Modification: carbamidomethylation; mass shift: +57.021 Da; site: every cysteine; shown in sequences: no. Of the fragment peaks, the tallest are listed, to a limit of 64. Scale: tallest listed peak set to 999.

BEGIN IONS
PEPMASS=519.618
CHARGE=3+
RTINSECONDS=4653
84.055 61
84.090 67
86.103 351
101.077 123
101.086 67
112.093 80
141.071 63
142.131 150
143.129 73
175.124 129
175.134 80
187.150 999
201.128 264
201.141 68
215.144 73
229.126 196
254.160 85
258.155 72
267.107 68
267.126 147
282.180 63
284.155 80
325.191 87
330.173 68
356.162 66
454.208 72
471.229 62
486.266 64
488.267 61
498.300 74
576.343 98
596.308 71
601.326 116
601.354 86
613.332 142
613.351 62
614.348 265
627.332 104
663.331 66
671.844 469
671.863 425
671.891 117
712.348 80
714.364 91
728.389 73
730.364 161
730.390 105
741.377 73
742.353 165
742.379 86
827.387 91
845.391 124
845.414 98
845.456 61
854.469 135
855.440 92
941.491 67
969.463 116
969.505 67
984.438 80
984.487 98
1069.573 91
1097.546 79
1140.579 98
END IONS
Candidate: TIDLLRDELNQAR
ID confidence: 65%
Next best: TIDILRDELNQAR, 35%
These differ only by I and L, which have the same mass.
Observed mass: 1555.832 Da
Peak identities, taking the likeliest candidate: 187.150 = a2; 671.863 = y11^2; 614.348 = y10^2; 229.126 = y2-17; 175.124 = y1; 730.390 = y6; 845.414 = y7; 984.487 = y8-17; 827.387 = y7-18; 1069.573 = b9; 601.354 = y5; 712.348 = y6-18; 1097.546 = y9-17; 498.300 = DLLR internal; 215.144 = b2; 728.389 = y12^2; 330.173 = b3; 663.331 = y11-17^2; 471.229 = y4-17; 488.267 = y4

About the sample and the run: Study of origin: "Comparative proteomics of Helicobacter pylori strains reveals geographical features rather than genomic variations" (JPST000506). Sample conditions: organism: Helicobacter pylori. Cleavage enzyme: trypsin.